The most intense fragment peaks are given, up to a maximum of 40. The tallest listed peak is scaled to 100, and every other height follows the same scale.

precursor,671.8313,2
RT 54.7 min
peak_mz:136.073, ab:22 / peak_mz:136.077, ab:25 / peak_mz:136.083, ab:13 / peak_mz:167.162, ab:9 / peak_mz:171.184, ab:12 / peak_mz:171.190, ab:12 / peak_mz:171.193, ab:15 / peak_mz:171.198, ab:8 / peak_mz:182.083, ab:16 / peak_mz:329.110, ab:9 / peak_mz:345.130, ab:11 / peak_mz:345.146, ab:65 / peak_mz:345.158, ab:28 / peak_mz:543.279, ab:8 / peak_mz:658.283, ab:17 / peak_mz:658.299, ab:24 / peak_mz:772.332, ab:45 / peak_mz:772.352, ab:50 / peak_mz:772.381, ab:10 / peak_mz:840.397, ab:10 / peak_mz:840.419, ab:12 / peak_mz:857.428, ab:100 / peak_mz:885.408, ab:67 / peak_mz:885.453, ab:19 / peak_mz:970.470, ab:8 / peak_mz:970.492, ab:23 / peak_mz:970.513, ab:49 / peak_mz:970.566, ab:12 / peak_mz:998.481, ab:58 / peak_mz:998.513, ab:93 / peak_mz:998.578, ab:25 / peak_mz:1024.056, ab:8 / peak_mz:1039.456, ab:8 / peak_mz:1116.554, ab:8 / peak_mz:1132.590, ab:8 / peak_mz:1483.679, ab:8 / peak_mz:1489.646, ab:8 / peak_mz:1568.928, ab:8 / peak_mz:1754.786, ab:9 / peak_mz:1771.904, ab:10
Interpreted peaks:
* 182.083 = y1 +Y
* 345.146 = y2 +Y
* 543.279 = b4
* 658.299 = b5 +D
* 772.332 = b6 +N
* 998.513 = b8 +LI
* 970.513 = a8
* 136.077 = immonium Y
Top candidate: AERWDNLIYY
Conf.: confident
Modifications: none
Molecular formula: C63H87N15O18
Calculated monoisotopic mass: 1341.6354 Da
Precursor error: +9.4 ppm
Species: Homo sapiens

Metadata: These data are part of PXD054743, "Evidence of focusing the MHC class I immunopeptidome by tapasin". Material from Homo sapiens was analysed. Non-denaturing cell lysis, MHC class I immunoaffinity purification with pan-HLA class I antibody W6/32, acid elution of peptides, fractionation into 9 peptide pools per line; DDA on a SCIEX TripleTOF 5600+. Recorded for this sample: strain: LCL 721.220; material: B-lymphoblast cell line; genotype: HLA-B*44:02 with tapasin; extract: MHC class I immunoaffinity purified peptides, acid eluted; fraction: 7. No protease was added before measurement. Instrument used: TripleTOF 5600.